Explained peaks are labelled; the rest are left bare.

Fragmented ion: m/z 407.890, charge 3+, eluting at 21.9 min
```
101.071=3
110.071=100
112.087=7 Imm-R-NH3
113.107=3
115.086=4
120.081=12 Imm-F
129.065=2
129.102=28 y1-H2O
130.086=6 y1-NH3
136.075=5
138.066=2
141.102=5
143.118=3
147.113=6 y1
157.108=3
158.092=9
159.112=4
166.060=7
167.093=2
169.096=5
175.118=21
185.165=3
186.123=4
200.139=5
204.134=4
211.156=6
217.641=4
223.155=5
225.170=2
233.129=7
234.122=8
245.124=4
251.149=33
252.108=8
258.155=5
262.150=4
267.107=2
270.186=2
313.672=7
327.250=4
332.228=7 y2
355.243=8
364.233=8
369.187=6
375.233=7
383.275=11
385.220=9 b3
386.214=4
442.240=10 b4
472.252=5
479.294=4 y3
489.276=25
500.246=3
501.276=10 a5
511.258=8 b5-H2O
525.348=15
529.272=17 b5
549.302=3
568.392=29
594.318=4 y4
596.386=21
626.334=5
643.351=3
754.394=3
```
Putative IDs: {"RLDGSVDFK(+57.02)K": "possible, 40%"}
Neutral mass: 1220.648 Da

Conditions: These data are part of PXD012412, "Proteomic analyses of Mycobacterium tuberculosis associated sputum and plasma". Organisms in this study: Mycobacterium tuberculosis and Homo sapiens. Conditions of this sample: extract: FASP tryptic digest. Enzyme: trypsin. The peptide ions were fragmented by HCD; the mass spectrometer was Q Exactive.